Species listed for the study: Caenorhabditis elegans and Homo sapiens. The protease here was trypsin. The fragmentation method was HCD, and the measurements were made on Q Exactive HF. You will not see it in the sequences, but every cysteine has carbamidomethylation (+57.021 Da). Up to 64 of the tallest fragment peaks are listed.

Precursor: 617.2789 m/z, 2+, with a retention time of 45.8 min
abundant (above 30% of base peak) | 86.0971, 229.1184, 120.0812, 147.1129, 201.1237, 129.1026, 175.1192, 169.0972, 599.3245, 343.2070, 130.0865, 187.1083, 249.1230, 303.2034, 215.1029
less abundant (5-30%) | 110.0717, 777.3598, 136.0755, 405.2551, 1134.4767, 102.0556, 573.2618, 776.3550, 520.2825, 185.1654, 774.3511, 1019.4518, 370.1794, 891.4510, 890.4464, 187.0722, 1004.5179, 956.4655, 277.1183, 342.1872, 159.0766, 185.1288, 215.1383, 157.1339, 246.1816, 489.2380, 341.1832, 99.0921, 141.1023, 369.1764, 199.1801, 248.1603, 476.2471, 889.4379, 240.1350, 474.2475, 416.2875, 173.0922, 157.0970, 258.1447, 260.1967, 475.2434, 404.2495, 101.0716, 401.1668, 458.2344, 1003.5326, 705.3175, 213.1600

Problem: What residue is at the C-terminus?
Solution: Lysine, i.e. K.

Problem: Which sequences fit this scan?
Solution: VDDDDEEIGVK, 0.99

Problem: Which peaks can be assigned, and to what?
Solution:
86.0971	immonium L/I
147.1129	y1
129.1026	y1-18
130.0865	y1-17
187.1083	a2
303.2034	y3
215.1029	b2
1134.4767	y10
102.0556	immonium E
1019.4518	y9
246.1816	y2
416.2875	y4